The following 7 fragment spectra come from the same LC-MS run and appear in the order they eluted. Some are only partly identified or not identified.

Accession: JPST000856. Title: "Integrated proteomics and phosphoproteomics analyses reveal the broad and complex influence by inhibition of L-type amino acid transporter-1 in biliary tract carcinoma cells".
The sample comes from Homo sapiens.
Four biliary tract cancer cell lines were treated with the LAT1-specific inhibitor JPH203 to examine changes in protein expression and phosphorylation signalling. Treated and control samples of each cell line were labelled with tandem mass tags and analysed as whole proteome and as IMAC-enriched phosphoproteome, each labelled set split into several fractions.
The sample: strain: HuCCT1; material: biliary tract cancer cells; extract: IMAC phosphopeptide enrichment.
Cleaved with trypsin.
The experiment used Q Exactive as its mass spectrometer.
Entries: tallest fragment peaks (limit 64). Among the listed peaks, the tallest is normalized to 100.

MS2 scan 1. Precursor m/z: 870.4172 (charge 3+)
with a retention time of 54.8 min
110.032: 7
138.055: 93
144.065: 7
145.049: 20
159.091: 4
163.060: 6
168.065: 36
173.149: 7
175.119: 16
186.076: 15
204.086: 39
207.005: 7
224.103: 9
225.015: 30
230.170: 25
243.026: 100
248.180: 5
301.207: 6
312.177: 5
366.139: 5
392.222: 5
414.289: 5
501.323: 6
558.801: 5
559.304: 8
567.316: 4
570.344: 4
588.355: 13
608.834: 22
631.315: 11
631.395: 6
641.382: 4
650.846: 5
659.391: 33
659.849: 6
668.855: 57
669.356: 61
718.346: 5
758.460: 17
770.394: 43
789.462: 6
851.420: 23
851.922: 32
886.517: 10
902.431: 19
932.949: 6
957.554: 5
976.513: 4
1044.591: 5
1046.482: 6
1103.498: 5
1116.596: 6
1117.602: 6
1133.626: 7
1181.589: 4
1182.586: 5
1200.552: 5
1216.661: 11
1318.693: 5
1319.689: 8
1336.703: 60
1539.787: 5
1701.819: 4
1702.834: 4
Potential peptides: {"[+229.1629]-ALSSAVQASPTS[+79.9663]PGGSPSSPSSGQR": "fair", "[+229.1629]-ALSSAVQASPT[+79.9663]SPGGSPSSPSSGQR": "speculative", "[+229.1629]-ALSSAVQAS[+79.9663]PTSPGGSPSSPSSGQR": "speculative"}
Localization is not certain.
Organism: Homo sapiens
Assigned peaks under the best match:
110.032: 7 (none)
138.055: 93 (none)
144.065: 7 (none)
145.049: 20 (none)
159.091: 4 (none)
163.060: 6 (none)
168.065: 36 (none)
173.149: 7 (none)
175.119: 16 (y1)
186.076: 15 (none)
204.086: 39 (none)
207.005: 7 (none)
224.103: 9 (none)
225.015: 30 (none)
230.170: 25 (tag ion)
243.026: 100 (none)
248.180: 5 (none)
301.207: 6 (b1)
312.177: 5 (none)
366.139: 5 (none)
392.222: 5 (none)
414.289: 5 (b2)
501.323: 6 (b3)
558.801: 5 (none)
559.304: 8 (none)
567.316: 4 (none)
570.344: 4 (b4-H2O)
588.355: 13 (b4)
608.834: 22 (none)
631.315: 11 (y6)
631.395: 6 (a5)
641.382: 4 (b5-H2O)
650.846: 5 (none)
659.391: 33 (b5)
659.849: 6 (none)
668.855: 57 (none)
669.356: 61 (none)
718.346: 5 (y7)
758.460: 17 (b6)
770.394: 43 (none)
789.462: 6 (none)
851.420: 23 (none)
851.922: 32 (none)
886.517: 10 (b7)
902.431: 19 (y9)
932.949: 6 (none)
957.554: 5 (b8)
976.513: 4 (none)
1044.591: 5 (b9)
1046.482: 6 (y11)
1103.498: 5 (y12)
1116.596: 6 (none)
1117.602: 6 (none)
1133.626: 7 (none)
1181.589: 4 (none)
1182.586: 5 (none)
1200.552: 5 (y13)
1216.661: 11 (none)
1318.693: 5 (none)
1319.689: 8 (none)
1336.703: 60 (none)
1539.787: 5 (none)
1701.819: 4 (none)
1702.834: 4 (none)

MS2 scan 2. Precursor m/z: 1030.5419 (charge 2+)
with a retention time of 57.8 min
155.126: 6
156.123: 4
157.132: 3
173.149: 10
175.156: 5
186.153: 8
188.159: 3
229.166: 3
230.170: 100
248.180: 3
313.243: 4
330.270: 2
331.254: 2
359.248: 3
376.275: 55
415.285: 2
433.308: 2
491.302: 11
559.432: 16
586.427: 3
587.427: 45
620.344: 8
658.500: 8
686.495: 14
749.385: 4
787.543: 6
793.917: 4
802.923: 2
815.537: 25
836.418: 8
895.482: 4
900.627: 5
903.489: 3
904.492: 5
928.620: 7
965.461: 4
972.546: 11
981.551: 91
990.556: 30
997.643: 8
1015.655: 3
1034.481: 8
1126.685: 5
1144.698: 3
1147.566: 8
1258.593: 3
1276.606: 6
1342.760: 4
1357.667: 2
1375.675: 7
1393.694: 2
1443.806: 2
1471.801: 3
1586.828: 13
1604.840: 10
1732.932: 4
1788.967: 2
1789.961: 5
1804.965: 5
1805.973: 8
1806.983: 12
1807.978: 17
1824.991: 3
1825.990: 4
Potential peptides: {"[+229.1629]-K[+229.1629]VELS[+79.9663]ESEEDK[+229.1629]": "good"}
Bond coverage: 10 of 10 | Organism: Homo sapiens
Assigned peaks:
155.126: 6 (none)
156.123: 4 (none)
157.132: 3 (none)
173.149: 10 (none)
175.156: 5 (none)
186.153: 8 (none)
188.159: 3 (none)
229.166: 3 (none)
230.170: 100 (tag ion)
248.180: 3 (none)
313.243: 4 (none)
330.270: 2 (none)
331.254: 2 (none)
359.248: 3 (y1-NH3)
376.275: 55 (y1)
415.285: 2 (none)
433.308: 2 (none)
491.302: 11 (y2)
559.432: 16 (a1)
586.427: 3 (none)
587.427: 45 (b1)
620.344: 8 (y3)
658.500: 8 (a2)
686.495: 14 (b2)
749.385: 4 (y4)
787.543: 6 (a3)
793.917: 4 (b10-H3PO4(2+))
802.923: 2 (none)
815.537: 25 (b3)
836.418: 8 (y5)
895.482: 4 (none)
900.627: 5 (a4)
903.489: 3 (none)
904.492: 5 (none)
928.620: 7 (b4)
965.461: 4 (y6)
972.546: 11 (none)
981.551: 91 (p-H3PO4(2+))
990.556: 30 (none)
997.643: 8 (b5-H3PO4)
1015.655: 3 (none)
1034.481: 8 (y7-H3PO4)
1126.685: 5 (b6-H3PO4)
1144.698: 3 (none)
1147.566: 8 (y8-H3PO4)
1258.593: 3 (none)
1276.606: 6 (y9-H3PO4)
1342.760: 4 (b8-H3PO4)
1357.667: 2 (none)
1375.675: 7 (y10-H3PO4)
1393.694: 2 (none)
1443.806: 2 (none)
1471.801: 3 (b9-H3PO4)
1586.828: 13 (b10-H3PO4)
1604.840: 10 (none)
1732.932: 4 (none)
1788.967: 2 (none)
1789.961: 5 (none)
1804.965: 5 (none)
1805.973: 8 (none)
1806.983: 12 (none)
1807.978: 17 (none)
1824.991: 3 (none)
1825.990: 4 (none)

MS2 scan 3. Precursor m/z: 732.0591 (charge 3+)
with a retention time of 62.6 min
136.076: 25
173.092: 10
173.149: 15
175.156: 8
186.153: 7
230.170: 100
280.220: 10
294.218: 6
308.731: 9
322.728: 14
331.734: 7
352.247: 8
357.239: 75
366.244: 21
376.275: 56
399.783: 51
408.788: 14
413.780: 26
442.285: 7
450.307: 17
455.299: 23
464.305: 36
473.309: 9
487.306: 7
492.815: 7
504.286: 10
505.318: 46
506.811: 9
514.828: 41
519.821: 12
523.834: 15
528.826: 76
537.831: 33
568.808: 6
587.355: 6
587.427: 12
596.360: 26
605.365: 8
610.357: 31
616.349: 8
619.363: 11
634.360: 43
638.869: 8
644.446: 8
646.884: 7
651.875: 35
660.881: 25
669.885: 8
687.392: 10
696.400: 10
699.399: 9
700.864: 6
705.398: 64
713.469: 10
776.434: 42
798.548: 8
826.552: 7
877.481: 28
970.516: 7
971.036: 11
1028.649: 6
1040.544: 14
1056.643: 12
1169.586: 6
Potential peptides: {"[+229.1629]-K[+229.1629]GS[+79.9663]ITEYTAAEEK[+229.1629]": "good"}
Bond coverage: 10 of 12 | Organism: Homo sapiens
Assigned peaks:
136.076: 25 (Y immonium)
173.092: 10 (internal-TA)
173.149: 15 (none)
175.156: 8 (none)
186.153: 7 (none)
230.170: 100 (tag ion)
280.220: 10 (none)
294.218: 6 (b1(2+))
308.731: 9 (none)
322.728: 14 (b2(2+))
331.734: 7 (none)
352.247: 8 (none)
357.239: 75 (b3-H3PO4(2+))
366.244: 21 (none)
376.275: 56 (y1)
399.783: 51 (none)
408.788: 14 (none)
413.780: 26 (b4-H3PO4(2+))
442.285: 7 (none)
450.307: 17 (none)
455.299: 23 (none)
464.305: 36 (b5-H3PO4(2+))
473.309: 9 (none)
487.306: 7 (y2-H2O)
492.815: 7 (none)
504.286: 10 (b5-H2O(2+))
505.318: 46 (y2)
506.811: 9 (none)
514.828: 41 (none)
519.821: 12 (none)
523.834: 15 (none)
528.826: 76 (b6-H3PO4(2+))
537.831: 33 (none)
568.808: 6 (b6-H2O(2+))
587.355: 6 (none)
587.427: 12 (b1)
596.360: 26 (none)
605.365: 8 (none)
610.357: 31 (b7-H3PO4(2+))
616.349: 8 (y3-H2O)
619.363: 11 (none)
634.360: 43 (y3)
638.869: 8 (none)
644.446: 8 (b2)
646.884: 7 (none)
651.875: 35 (none)
660.881: 25 (b8-H3PO4(2+))
669.885: 8 (none)
687.392: 10 (y4-H2O)
696.400: 10 (b9-H3PO4(2+))
699.399: 9 (p-H3PO4(3+))
700.864: 6 (b8-H2O(2+))
705.398: 64 (y4)
713.469: 10 (b3-H3PO4)
776.434: 42 (y5)
798.548: 8 (none)
826.552: 7 (b4-H3PO4)
877.481: 28 (y6)
970.516: 7 (none)
971.036: 11 (none)
1028.649: 6 (none)
1040.544: 14 (y7)
1056.643: 12 (b6-H3PO4)
1169.586: 6 (y8)

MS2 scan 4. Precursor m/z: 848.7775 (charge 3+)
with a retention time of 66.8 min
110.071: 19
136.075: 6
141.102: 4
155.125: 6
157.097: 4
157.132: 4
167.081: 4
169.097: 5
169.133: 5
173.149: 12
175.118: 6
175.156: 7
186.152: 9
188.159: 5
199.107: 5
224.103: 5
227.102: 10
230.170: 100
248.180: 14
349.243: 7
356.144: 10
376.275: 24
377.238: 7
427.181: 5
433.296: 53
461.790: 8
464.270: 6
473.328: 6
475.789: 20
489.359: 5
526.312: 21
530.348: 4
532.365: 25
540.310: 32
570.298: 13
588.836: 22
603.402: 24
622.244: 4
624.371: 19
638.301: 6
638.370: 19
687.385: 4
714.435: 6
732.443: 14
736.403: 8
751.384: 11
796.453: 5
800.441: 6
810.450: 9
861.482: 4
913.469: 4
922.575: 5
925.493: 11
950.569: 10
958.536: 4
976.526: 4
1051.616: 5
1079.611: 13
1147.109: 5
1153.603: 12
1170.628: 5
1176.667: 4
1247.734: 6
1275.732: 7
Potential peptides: {"[+229.1629]-FSK[+229.1629]EEPVSS[+79.9663]GPEEAVGK[+229.1629]": "tentative", "[+229.1629]-FSK[+229.1629]EEPVS[+79.9663]SGPEEAVGK[+229.1629]": "tentative"}
Localization is not certain.
Organism: Homo sapiens
Assigned peaks under the best match:
110.071: 19 (none)
136.075: 6 (none)
141.102: 4 (none)
155.125: 6 (none)
157.097: 4 (internal-VG)
157.132: 4 (none)
167.081: 4 (none)
169.097: 5 (none)
169.133: 5 (none)
173.149: 12 (none)
175.118: 6 (none)
175.156: 7 (none)
186.152: 9 (none)
188.159: 5 (none)
199.107: 5 (internal-EP-CO)
224.103: 5 (none)
227.102: 10 (internal-EP)
230.170: 100 (tag ion)
248.180: 14 (none)
349.243: 7 (a1)
356.144: 10 (internal-EEP)
376.275: 24 (y1)
377.238: 7 (b1)
427.181: 5 (internal-PEEA)
433.296: 53 (y2)
461.790: 8 (none)
464.270: 6 (b2)
473.328: 6 (none)
475.789: 20 (b4(2+))
489.359: 5 (none)
526.312: 21 (none)
530.348: 4 (none)
532.365: 25 (y3)
540.310: 32 (b5(2+))
570.298: 13 (none)
588.836: 22 (b6(2+))
603.402: 24 (y4)
622.244: 4 (none)
624.371: 19 (none)
638.301: 6 (none)
638.370: 19 (b7(2+))
687.385: 4 (none)
714.435: 6 (y5-H2O)
732.443: 14 (y5)
736.403: 8 (none)
751.384: 11 (none)
796.453: 5 (none)
800.441: 6 (none)
810.450: 9 (none)
861.482: 4 (y6)
913.469: 4 (none)
922.575: 5 (a4)
925.493: 11 (none)
950.569: 10 (b4)
958.536: 4 (y7)
976.526: 4 (none)
1051.616: 5 (a5)
1079.611: 13 (b5)
1147.109: 5 (none)
1153.603: 12 (none)
1170.628: 5 (none)
1176.667: 4 (b6)
1247.734: 6 (a7)
1275.732: 7 (b7)

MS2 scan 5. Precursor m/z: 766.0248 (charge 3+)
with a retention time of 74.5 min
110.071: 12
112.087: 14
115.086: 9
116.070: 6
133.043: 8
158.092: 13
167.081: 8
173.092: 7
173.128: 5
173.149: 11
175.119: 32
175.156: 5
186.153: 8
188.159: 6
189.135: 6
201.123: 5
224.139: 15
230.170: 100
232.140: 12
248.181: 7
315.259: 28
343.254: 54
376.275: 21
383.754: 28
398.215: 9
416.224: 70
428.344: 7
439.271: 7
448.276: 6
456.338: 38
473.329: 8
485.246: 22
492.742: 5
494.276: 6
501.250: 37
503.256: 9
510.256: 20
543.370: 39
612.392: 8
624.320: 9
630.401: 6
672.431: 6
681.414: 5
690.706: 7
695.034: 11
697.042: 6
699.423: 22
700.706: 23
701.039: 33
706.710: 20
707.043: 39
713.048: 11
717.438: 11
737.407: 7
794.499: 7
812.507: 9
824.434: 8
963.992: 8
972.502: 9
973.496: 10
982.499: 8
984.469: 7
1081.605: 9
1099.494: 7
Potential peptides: {"[+229.1629]-LLSSSLT[+79.9663]ADC[+57.0215]SLRS[+79.9663]PSGR": "tentative", "[+229.1629]-LLSSS[+79.9663]LTADC[+57.0215]SLRS[+79.9663]PSGR": "speculative", "[+229.1629]-LLSSSLT[+79.9663]ADC[+57.0215]S[+79.9663]LRSPSGR": "speculative", "[+229.1629]-LLSSSLTADC[+57.0215]S[+79.9663]LRS[+79.9663]PSGR": "speculative"}
Localization is not certain.
Organism: Homo sapiens
Assigned peaks under the best match:
110.071: 12 (none)
112.087: 14 (R-NH3 immonium)
115.086: 9 (none)
116.070: 6 (none)
133.043: 8 (C(cam) immonium)
158.092: 13 (y1-NH3)
167.081: 8 (none)
173.092: 7 (none)
173.128: 5 (internal-LS-CO)
173.149: 11 (none)
175.119: 32 (y1)
175.156: 5 (none)
186.153: 8 (none)
188.159: 6 (none)
189.135: 6 (none)
201.123: 5 (internal-LS)
224.139: 15 (none)
230.170: 100 (tag ion)
232.140: 12 (y2)
248.181: 7 (none)
315.259: 28 (a1)
343.254: 54 (b1)
376.275: 21 (none)
383.754: 28 (none)
398.215: 9 (y4-H2O)
416.224: 70 (y4)
428.344: 7 (a2)
439.271: 7 (none)
448.276: 6 (none)
456.338: 38 (b2)
473.329: 8 (none)
485.246: 22 (y5-H3PO4)
492.742: 5 (none)
494.276: 6 (none)
501.250: 37 (y9-H3PO4(2+))
503.256: 9 (none)
510.256: 20 (none)
543.370: 39 (b3)
612.392: 8 (b4-H2O)
624.320: 9 (none)
630.401: 6 (b4)
672.431: 6 (none)
681.414: 5 (none)
690.706: 7 (none)
695.034: 11 (none)
697.042: 6 (none)
699.423: 22 (b5-H2O)
700.706: 23 (none)
701.039: 33 (none)
706.710: 20 (none)
707.043: 39 (none)
713.048: 11 (none)
717.438: 11 (b5)
737.407: 7 (none)
794.499: 7 (none)
812.507: 9 (b6-H2O)
824.434: 8 (none)
963.992: 8 (none)
972.502: 9 (none)
973.496: 10 (none)
982.499: 8 (none)
984.469: 7 (none)
1081.605: 9 (none)
1099.494: 7 (none)

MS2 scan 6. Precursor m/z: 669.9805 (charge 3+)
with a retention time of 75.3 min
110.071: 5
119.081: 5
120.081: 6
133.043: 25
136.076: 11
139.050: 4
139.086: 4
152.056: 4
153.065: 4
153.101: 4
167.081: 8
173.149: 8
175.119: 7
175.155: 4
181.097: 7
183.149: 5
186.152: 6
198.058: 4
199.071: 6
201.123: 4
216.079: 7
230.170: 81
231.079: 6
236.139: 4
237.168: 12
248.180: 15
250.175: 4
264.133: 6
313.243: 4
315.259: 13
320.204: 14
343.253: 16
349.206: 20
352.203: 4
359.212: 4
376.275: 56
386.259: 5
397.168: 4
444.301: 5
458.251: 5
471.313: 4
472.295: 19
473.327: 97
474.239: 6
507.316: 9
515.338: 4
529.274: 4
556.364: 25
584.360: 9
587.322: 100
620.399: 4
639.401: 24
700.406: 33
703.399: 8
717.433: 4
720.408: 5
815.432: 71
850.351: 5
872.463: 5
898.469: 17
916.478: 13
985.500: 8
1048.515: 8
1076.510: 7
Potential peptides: {"[+229.1629]-LEDLDTC[+57.0215]MM[+15.9949]T[+79.9663]PK[+229.1629]": "firm"}
Bond coverage: 9 of 11 | Organism: Homo sapiens
Assigned peaks:
110.071: 5 (none)
119.081: 5 (none)
120.081: 6 (none)
133.043: 25 (C(cam) immonium)
136.076: 11 (none)
139.050: 4 (none)
139.086: 4 (none)
152.056: 4 (none)
153.065: 4 (none)
153.101: 4 (none)
167.081: 8 (none)
173.149: 8 (none)
175.119: 7 (none)
175.155: 4 (none)
181.097: 7 (none)
183.149: 5 (none)
186.152: 6 (none)
198.058: 4 (none)
199.071: 6 (none)
201.123: 4 (none)
216.079: 7 (none)
230.170: 81 (tag ion)
231.079: 6 (none)
236.139: 4 (none)
237.168: 12 (y2(2+))
248.180: 15 (none)
250.175: 4 (none)
264.133: 6 (none)
313.243: 4 (none)
315.259: 13 (a1)
320.204: 14 (none)
343.253: 16 (b1)
349.206: 20 (none)
352.203: 4 (y4-H3PO4(2+))
359.212: 4 (none)
376.275: 56 (y1)
386.259: 5 (none)
397.168: 4 (none)
444.301: 5 (a2)
458.251: 5 (none)
471.313: 4 (none)
472.295: 19 (b2)
473.327: 97 (y2)
474.239: 6 (none)
507.316: 9 (none)
515.338: 4 (none)
529.274: 4 (none)
556.364: 25 (y3-H3PO4)
584.360: 9 (none)
587.322: 100 (b3)
620.399: 4 (none)
639.401: 24 (none)
700.406: 33 (b4)
703.399: 8 (y4-H3PO4)
717.433: 4 (none)
720.408: 5 (none)
815.432: 71 (b5)
850.351: 5 (none)
872.463: 5 (none)
898.469: 17 (b6-H2O)
916.478: 13 (b6)
985.500: 8 (none)
1048.515: 8 (a7)
1076.510: 7 (b7)

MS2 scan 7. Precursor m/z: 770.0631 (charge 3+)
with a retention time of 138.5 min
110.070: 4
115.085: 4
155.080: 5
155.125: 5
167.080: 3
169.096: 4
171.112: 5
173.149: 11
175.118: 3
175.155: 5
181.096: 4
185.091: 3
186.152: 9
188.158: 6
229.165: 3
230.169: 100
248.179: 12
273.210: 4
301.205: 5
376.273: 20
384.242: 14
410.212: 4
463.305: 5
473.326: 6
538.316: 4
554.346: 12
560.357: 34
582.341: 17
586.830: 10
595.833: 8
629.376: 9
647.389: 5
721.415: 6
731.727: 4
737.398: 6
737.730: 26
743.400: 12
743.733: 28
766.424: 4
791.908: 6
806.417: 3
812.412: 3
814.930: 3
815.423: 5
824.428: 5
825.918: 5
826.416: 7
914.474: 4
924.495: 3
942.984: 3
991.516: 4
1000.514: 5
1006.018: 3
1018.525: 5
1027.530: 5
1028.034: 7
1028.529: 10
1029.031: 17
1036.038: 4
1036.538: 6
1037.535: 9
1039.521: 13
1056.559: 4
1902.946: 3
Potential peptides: {"[+229.1629]-PGPTPSGTNVGSS[+79.9663]GRSPSK[+229.1629]": "speculative", "[+229.1629]-PGPTPSGTNVGS[+79.9663]SGRSPSK[+229.1629]": "speculative", "[+229.1629]-PGPTPSGTNVGSSGRS[+79.9663]PSK[+229.1629]": "speculative"}
Localization is not certain.
Organism: Homo sapiens
Assigned peaks under the best match:
110.070: 4 (none)
115.085: 4 (none)
155.080: 5 (none)
155.125: 5 (none)
167.080: 3 (none)
169.096: 4 (none)
171.112: 5 (none)
173.149: 11 (none)
175.118: 3 (none)
175.155: 5 (none)
181.096: 4 (none)
185.091: 3 (none)
186.152: 9 (none)
188.158: 6 (none)
229.165: 3 (none)
230.169: 100 (tag ion)
248.179: 12 (none)
273.210: 4 (none)
301.205: 5 (none)
376.273: 20 (y1)
384.242: 14 (b2)
410.212: 4 (none)
463.305: 5 (y2)
473.326: 6 (none)
538.316: 4 (none)
554.346: 12 (a4)
560.357: 34 (y3)
582.341: 17 (b4)
586.830: 10 (y10-H3PO4(2+))
595.833: 8 (none)
629.376: 9 (y4-H2O)
647.389: 5 (y4)
721.415: 6 (none)
731.727: 4 (none)
737.398: 6 (p-H3PO4(3+))
737.730: 26 (none)
743.400: 12 (none)
743.733: 28 (none)
766.424: 4 (b6)
791.908: 6 (none)
806.417: 3 (none)
812.412: 3 (none)
814.930: 3 (y15-H3PO4(2+))
815.423: 5 (none)
824.428: 5 (none)
825.918: 5 (b16-H3PO4(2+))
826.416: 7 (b16-H3PO4(2+) 13C)
914.474: 4 (none)
924.495: 3 (b8)
942.984: 3 (none)
991.516: 4 (none)
1000.514: 5 (none)
1006.018: 3 (none)
1018.525: 5 (none)
1027.530: 5 (none)
1028.034: 7 (none)
1028.529: 10 (none)
1029.031: 17 (none)
1036.038: 4 (none)
1036.538: 6 (none)
1037.535: 9 (none)
1039.521: 13 (none)
1056.559: 4 (none)
1902.946: 3 (none)